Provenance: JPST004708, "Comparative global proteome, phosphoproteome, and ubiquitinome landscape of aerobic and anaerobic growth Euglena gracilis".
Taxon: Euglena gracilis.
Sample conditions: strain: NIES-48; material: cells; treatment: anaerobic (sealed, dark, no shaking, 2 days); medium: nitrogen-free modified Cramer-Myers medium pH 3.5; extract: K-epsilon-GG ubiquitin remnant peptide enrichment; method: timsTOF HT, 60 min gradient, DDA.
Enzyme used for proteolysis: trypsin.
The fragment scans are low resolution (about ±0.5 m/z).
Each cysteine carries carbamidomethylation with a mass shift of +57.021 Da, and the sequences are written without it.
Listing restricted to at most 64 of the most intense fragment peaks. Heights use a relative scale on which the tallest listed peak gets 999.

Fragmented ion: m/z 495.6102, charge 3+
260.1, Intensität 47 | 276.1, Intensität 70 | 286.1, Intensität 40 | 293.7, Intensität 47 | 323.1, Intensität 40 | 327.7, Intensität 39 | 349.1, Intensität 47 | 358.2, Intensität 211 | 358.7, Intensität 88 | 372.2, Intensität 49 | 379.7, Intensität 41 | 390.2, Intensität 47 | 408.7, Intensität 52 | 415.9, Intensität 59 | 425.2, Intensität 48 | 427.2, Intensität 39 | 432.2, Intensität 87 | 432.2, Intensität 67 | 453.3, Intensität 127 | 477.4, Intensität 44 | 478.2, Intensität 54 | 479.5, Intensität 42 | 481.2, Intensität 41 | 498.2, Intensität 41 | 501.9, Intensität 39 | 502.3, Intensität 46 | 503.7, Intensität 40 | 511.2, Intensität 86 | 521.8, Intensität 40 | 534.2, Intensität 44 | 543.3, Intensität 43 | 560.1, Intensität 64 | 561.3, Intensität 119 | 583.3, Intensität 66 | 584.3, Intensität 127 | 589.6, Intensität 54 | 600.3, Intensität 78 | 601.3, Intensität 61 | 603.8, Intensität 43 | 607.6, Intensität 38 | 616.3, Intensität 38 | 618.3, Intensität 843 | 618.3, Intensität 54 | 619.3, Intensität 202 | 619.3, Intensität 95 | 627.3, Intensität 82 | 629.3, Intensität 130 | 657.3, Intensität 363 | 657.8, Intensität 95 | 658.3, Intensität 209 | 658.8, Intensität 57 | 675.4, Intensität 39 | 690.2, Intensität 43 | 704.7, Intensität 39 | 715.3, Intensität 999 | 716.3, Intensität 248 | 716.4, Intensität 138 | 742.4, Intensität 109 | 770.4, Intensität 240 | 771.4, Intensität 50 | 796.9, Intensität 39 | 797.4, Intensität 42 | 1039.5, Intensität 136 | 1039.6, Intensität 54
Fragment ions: 432.2: y4, 561.3: y5 +E, 618.3: y6 +G, 715.3: y7 +P, 358.2: y7++, 1039.5: y10 +PNL, 584.3: y11++ +K, 657.8: y12++ +F, 657.3: b6, 770.4: b7 +L, 627.3: b12++, 600.3: y6-H2O, 511.2: y10-H2O++, 629.3: a6, 716.3: y7 isotope, 771.4: b7 isotope
Possible peptides: {"AVFKPNLPGESIGR": "confident, 99%"}
PTMs: none
Elemental formula: C67H109N19O19
Calculated monoisotopic mass: 1483.8147 Da
Precursor mass error: -4.0 ppm
Bond coverage: 9 of 13
Source protein: 60S large subunit ribosomal protein eL33 (A0A7L5NT30)
Neutral mass: 1483.809 Da
Order taken from the database: A1-V2, P5-N6, S11-I12, G13-R14